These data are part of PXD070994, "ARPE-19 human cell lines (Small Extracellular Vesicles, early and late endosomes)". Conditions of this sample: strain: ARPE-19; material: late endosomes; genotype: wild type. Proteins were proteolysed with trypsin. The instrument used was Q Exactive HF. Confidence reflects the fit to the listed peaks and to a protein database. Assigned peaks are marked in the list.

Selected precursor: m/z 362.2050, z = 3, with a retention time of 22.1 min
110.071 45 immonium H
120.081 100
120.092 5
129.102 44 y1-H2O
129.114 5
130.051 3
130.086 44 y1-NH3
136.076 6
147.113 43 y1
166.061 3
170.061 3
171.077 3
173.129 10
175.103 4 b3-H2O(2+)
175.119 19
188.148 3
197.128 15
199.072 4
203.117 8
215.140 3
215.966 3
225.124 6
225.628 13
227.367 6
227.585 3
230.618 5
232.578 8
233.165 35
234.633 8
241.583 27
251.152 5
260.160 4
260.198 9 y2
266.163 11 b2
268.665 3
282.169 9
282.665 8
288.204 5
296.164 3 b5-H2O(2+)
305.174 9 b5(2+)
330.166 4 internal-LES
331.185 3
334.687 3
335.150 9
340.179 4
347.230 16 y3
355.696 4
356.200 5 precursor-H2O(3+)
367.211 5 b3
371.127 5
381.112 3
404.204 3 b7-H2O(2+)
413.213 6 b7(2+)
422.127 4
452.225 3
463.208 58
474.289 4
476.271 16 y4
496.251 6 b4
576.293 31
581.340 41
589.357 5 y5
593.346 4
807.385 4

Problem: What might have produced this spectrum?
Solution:
- HKTELESLK (99%)

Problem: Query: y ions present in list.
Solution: y1, y2, y3, y4 and y5.

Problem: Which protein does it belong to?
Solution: Golgin subfamily A member 4 (GOLGA4, Q13439), residues 612 to 620.

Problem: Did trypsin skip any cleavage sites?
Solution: The count is 1, after K2.

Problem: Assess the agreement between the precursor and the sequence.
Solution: Calculated m/z: 362.2048; error: +0.7 ppm.